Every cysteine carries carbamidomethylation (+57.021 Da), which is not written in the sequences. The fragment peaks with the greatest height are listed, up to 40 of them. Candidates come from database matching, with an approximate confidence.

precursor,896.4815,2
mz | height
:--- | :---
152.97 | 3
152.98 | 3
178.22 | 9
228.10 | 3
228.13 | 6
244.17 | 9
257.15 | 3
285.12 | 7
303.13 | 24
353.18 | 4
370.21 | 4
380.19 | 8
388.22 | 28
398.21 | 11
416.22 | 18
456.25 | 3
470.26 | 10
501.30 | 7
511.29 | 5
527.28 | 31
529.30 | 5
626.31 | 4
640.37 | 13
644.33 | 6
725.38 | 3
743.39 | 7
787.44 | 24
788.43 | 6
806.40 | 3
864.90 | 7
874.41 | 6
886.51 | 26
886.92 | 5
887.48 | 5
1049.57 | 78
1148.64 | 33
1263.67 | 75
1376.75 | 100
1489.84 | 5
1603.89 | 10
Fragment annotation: 244.17 y2 | 470.26 y4 | 527.28 y5 | 640.37 y6 | 787.44 y7 | 886.51 y8 | 1049.57 y9 | 1148.64 y10 | 1263.67 y11 | 1376.75 y12 | 1489.84 y13 | 1603.89 y15 | 303.13 b4 | 416.22 b5 | 529.30 b6 | 644.33 b7 | 743.39 b8 | 228.10 b3-H2O | 285.12 b4-H2O | 398.21 b5-H2O | 511.29 b6-H2O | 626.31 b7-H2O | 725.38 b8-H2O | 388.22 a5 | 501.30 a6 | 887.48 parent-H2O²⁺ | 228.13 internal-GGI
Possible identities: {"STGGILDVYVFLGPEPK": "firm, 99%"}
Mods: none
Formula: C84H130N18O25
Precursor mass error: +1.7 ppm
Backbone bonds with an ion: 12 of 16
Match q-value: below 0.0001
From protein: Lysosomal alpha-glucosidase (Gaa, P70699)
Position in protein: 332-348
Organism: Mus musculus
Precursor neutral mass: 1790.948 Da
Order not fixed by the main ion series: S1-T2, P14-E15, P16-K17

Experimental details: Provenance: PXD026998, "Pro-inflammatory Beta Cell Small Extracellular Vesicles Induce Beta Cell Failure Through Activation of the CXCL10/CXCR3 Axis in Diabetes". The sample is from Mus musculus. The sample: strain: MIN6; material: small extracellular vesicles from beta cells. For digestion, trypsin was used. Tandem mass spectra were obtained on Orbitrap Fusion Lumos by means of HCD fragmentation.